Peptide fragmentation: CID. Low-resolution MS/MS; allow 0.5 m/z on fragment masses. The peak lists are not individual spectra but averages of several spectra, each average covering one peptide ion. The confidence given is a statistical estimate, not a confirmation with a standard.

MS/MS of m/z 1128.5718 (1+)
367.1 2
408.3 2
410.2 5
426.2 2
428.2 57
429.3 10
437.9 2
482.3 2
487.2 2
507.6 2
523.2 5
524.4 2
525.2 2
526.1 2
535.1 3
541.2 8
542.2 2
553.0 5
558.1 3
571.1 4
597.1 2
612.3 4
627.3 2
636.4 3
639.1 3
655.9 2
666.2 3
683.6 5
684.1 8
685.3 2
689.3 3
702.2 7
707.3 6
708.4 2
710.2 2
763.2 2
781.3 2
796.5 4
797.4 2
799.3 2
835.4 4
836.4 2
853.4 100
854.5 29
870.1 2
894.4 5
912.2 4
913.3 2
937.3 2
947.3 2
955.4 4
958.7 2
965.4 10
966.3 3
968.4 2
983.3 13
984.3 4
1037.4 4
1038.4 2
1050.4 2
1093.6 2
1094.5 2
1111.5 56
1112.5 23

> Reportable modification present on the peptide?
Yes, as follows: carbamidomethylation on C1.

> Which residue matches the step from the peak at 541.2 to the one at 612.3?
The peaks are 71.1 apart, matching alanine (A) with residue mass 71.0.

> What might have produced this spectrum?
C(cam)DGPSALPLAK
Probability: 99%
Next best: -

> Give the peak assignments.
428.2: y4 | 541.2: y5 +L | 612.3: y6 +A | 853.4: y9 +GPS | 1111.5: precursor-NH3 | 429.3: y4 isotope | 542.2: y5 isotope | 854.5: y9 isotope

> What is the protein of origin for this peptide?
2-dehydro-3-deoxyphosphooctonate aldolase (kdsA, P0A715), residues 249 to 259.